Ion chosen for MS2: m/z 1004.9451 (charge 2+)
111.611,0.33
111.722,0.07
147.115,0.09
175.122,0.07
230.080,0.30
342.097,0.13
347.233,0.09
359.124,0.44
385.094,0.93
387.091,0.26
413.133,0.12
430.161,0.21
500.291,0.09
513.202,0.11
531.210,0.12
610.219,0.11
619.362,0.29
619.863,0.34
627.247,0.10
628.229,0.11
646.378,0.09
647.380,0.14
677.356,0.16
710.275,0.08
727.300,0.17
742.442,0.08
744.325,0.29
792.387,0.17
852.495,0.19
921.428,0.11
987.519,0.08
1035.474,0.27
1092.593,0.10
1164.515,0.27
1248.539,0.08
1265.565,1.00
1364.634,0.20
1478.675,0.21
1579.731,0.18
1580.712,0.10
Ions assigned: y_1 147.12; y_3 347.23; y_6 677.36; y_7 792.39; y_8 921.43; y_9 1035.47; y_10 1164.52; y_11 1265.57; y_12 1364.63; y_13 1478.68; y_14 1579.73; b_2 230.08; b_3 359.12; b_4 430.16; b_5 531.21; b_7 744.33; y_11-NH3 1248.54; b_3-NH3 342.10; b_4-NH3 413.13; b_5-H2O 513.20; b_6-H2O 627.25; b_6-NH3 628.23; b_7-NH3 727.30
Suggested sequence: DNEATNVTENEDSNESLK, probability 0.99
Molecular formula: C78H125N23O39
Error: +12.5 ppm
Residues whose order the peaks leave open: D1-N2, S13-E15, S16-L17

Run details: Recorded for this sample: material: bacterial cells; medium: meat simulation medium; time: exponential growth phase. Proteolysis: trypsin. Instrument = Q Exactive HF-X; fragmentation = HCD.